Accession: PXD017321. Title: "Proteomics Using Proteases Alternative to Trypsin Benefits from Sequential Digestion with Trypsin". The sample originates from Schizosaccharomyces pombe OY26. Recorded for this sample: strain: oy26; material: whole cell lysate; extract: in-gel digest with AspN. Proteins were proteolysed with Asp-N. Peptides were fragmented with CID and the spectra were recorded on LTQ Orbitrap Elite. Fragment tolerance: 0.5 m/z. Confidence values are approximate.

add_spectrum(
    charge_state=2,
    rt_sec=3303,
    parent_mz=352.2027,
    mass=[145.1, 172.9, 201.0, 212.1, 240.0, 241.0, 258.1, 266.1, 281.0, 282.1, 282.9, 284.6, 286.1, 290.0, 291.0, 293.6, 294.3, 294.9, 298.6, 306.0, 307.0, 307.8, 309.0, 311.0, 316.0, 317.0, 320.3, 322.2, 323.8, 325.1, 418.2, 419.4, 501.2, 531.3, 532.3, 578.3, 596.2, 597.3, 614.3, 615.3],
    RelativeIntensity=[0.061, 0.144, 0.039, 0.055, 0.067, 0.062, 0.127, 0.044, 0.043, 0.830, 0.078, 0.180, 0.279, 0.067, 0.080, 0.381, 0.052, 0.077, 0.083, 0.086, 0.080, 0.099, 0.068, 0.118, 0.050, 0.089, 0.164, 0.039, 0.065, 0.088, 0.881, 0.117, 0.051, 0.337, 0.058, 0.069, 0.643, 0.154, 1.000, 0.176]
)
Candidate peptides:
- DGLKSLA, 99%
Intensity explained: 57%
Backbone bonds with an ion: 5 of 6
From protein: Dihydroxyacetone kinase 1 (dak1, O13902)
Peak labels:
- a2+, 145.1
- b2+, 172.9
- a3+, 258.1
- y5++, 266.1
- b3+, 286.1
- y3+, 290.0
- b6++, 307.8
- y4+, 418.2
- y4+ isotope, 419.4
- b5+, 501.2
- y5+, 531.3
- y5+ isotope, 532.3
- b6-H2O+, 596.2
- b6+, 614.3
- b6+ isotope, 615.3